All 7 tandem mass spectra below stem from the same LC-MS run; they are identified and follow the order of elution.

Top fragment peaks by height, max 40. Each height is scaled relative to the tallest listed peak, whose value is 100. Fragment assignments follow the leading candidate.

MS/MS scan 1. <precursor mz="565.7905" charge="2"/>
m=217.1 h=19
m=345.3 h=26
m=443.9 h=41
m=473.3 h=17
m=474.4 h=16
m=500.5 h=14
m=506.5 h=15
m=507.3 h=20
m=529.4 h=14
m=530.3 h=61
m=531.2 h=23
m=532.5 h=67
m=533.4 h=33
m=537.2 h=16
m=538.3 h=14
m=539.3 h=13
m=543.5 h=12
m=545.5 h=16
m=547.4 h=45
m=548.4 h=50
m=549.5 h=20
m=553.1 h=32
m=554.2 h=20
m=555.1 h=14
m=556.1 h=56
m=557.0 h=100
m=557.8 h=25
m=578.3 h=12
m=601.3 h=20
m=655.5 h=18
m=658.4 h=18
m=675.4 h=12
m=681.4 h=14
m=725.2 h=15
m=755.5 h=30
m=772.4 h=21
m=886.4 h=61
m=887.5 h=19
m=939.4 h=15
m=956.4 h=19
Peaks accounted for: parent-H2O²⁺ at 557.0 | y8 at 886.4 | y5 at 530.3 | y8²⁺ at 443.9 | y3 at 345.3 | y5+i at 531.2 | y7 at 772.4 | b5 at 601.3 | b9 at 956.4 | a2 at 217.1 | y8+i at 887.5 | y6 at 658.4 | b4 or y4 at 473.3 | b9-NH3 at 939.4 | y9²⁺ at 500.5
Matches:
  MINNQGQAVR	99%
Share of listed intensity explained: 44%
Stretches of unproven order: G6-Q7, A8-V9

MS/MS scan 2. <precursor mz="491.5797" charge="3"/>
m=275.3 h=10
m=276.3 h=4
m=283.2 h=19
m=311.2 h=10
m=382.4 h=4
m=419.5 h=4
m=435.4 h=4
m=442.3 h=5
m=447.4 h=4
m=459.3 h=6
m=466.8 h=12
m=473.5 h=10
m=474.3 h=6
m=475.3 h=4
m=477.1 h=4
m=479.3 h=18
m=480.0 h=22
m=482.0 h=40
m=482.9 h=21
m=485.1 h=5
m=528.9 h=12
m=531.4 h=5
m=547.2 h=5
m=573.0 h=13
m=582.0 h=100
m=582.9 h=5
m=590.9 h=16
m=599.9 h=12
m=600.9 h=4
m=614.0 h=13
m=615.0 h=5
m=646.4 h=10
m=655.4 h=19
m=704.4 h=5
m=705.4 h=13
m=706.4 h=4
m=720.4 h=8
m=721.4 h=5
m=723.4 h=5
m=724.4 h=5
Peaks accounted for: y10²⁺ at 582.0 | a2 at 283.2 | b10-H2O²⁺ at 590.9 | y10-H2O²⁺ at 573.0 | y8²⁺ at 466.8 | b10²⁺ at 599.9 | y11-H2O²⁺ at 646.4 | y2 at 275.3 | b2 at 311.2 | y9²⁺ at 531.4
Matches:
  YFTEAKDEVDKK	90%
Share of listed intensity explained: 43%
Stretches of unproven order: Y1-F2, A5-D10

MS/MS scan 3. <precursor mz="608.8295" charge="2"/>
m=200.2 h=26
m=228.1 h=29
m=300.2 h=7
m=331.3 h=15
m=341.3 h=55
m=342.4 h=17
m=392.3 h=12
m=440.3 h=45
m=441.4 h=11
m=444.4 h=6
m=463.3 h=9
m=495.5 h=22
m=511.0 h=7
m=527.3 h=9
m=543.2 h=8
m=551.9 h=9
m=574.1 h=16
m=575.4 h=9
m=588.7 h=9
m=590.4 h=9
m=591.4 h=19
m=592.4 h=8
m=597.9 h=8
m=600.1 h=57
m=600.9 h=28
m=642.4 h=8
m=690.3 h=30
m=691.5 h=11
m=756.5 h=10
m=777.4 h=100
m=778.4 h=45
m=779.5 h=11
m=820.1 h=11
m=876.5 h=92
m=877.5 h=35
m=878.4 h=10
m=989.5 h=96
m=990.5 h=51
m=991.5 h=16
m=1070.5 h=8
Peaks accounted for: y7 at 777.4 | y9 at 989.5 | y8 at 876.5 | parent-H2O²⁺ at 600.1 | b3 at 341.3 | y9+i at 990.5 | y7+i at 778.4 | b4 at 440.3 | y8+i at 877.5 | y6 at 690.3 | b2 at 228.1 | a2 at 200.2 | y9²⁺ at 495.5 | y6+i at 691.5 | b4+i at 441.4 | b7 at 756.5 | y10²⁺ at 551.9 | b5 at 527.3 | y5 at 575.4 | b6 at 642.4 | b10 at 1070.5 | y4-NH3 at 444.4
Matches:
  NILVSDNNTVK	99%
Share of listed intensity explained: 78%
Stretches of unproven order: N8-V10

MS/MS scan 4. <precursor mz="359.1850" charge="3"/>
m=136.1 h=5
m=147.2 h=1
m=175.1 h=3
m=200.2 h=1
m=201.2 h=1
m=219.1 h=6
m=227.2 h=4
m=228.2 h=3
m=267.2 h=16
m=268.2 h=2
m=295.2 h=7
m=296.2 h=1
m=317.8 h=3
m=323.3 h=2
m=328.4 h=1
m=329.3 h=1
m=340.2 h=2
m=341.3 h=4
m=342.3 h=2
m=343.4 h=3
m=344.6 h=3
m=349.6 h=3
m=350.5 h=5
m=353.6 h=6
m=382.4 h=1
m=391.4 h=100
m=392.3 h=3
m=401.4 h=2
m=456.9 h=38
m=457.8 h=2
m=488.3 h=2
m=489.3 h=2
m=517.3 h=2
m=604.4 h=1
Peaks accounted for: y6²⁺ or y3 at 391.4 | y7²⁺ at 456.9 | a2 at 267.2 | b2 at 295.2 | y5²⁺ at 317.8 | b5²⁺ at 343.4
Matches:
  YMFSRPFK	95%
Share of listed intensity explained: 70%
Stretches of unproven order: S4-R5, P6-K8

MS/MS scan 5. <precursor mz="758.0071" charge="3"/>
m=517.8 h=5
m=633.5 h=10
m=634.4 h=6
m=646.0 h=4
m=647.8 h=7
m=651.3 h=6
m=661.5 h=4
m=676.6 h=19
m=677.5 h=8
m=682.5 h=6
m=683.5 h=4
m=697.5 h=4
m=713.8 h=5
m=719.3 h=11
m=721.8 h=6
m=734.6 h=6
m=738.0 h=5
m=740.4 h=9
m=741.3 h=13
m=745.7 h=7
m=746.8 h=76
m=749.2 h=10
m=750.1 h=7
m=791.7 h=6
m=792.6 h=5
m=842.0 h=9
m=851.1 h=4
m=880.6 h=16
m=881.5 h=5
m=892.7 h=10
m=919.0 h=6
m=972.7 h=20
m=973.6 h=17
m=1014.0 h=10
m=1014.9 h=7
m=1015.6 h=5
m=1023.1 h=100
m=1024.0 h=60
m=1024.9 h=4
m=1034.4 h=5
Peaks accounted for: y17²⁺ at 1023.1 | y16²⁺ at 972.7 | y10²⁺ or y5 at 633.5 | y15²⁺ at 892.7 | y17-H2O²⁺ at 1014.0 | y14²⁺ at 842.0 | y13²⁺ at 791.7 | y12²⁺ at 734.6
Matches:
  VQTC(+57.02)TTNSDNFAYHC(+57.02)VLNK	90%
Share of listed intensity explained: 32%
From protein: FZ domain-containing protein (A0A8W8JEH3)
Species: Magallana gigas
Stretches of unproven order: V1-Q2, S8-K19

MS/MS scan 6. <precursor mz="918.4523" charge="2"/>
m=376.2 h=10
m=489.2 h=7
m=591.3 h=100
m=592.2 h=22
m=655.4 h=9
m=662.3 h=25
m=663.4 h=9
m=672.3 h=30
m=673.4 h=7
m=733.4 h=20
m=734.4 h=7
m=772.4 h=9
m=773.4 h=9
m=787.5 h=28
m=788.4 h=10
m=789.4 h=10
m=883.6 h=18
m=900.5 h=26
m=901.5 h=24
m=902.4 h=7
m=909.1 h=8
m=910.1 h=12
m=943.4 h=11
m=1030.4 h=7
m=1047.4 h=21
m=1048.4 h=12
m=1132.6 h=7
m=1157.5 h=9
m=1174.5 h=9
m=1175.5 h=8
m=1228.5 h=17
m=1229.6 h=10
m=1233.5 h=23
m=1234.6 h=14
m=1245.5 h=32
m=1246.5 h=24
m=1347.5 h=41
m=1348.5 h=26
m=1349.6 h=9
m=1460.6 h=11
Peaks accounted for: y5 at 591.3 | y12 at 1347.5 | b11 at 1245.5 | y14²⁺ at 787.5 | y12+i at 1348.5 | b7-NH3 at 900.5 | y6 at 662.3 | b11+i at 1246.5 | y11 at 1233.5 | y5+i at 592.2 | y10 at 1047.4 | y7 at 733.4 | b11-NH3 at 1228.5 | y11+i at 1234.6 | y10+i at 1048.4 | y13 at 1460.6 | b3 at 376.2 | b11-NH3+i at 1229.6 | b6 at 789.4 | b10 at 1174.5 | b10-NH3 at 1157.5 | y6+i at 663.4 | b6-NH3 at 772.4 | b10+i at 1175.5 | y7+i at 734.4 | b4 at 489.2 | y10-NH3 at 1030.4
Matches:
  YVLINWQGEAAPESMK	99%
Share of listed intensity explained: 77%
Stretches of unproven order: Y1-V2, Q7-E9, P12-K16

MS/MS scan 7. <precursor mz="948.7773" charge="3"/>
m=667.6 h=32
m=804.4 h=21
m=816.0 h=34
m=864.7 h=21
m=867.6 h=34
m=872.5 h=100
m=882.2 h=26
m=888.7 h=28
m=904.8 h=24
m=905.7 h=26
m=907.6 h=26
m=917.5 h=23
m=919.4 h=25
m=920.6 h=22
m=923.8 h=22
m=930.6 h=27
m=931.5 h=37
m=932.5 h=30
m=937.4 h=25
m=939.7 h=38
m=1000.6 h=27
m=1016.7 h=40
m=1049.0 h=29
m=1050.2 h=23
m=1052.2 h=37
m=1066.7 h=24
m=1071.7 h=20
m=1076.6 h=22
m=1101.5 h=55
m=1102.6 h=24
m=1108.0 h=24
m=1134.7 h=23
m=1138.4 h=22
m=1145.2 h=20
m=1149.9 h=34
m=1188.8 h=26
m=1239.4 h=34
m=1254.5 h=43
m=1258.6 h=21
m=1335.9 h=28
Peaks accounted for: b15²⁺ at 872.5 | y9 at 1101.5 | b22²⁺ at 1254.5 | b14²⁺ at 816.0 | b11 at 1239.4 | y7 at 867.6 | y5 at 667.6 | b23²⁺ at 1335.9 | b21-H2O²⁺ at 1188.8 | y15²⁺ at 919.4 | y9+i at 1102.6
Matches:
  TMAQFIGEETMYNNIFSSISEIYR	90%
Share of listed intensity explained: 36%
From protein: Mitochondrial carrier-like protein 2 (A0A8W8MVH8)
Species: Magallana gigas
Stretches of unproven order: T1-E9, T10-M11, Y12-N14, F16-S17, S18-I19, S20-I22

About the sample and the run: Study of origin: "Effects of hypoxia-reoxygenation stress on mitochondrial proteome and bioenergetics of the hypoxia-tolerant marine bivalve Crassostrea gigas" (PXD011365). The sample under study is from Magallana gigas. The sample: material: gill mitochondria; extract: phosphoprotein-enriched mitochondrial proteins. enzyme=trypsin. Fragmentation was done with CID. Low-resolution MS/MS; allow 0.5 m/z on fragment masses.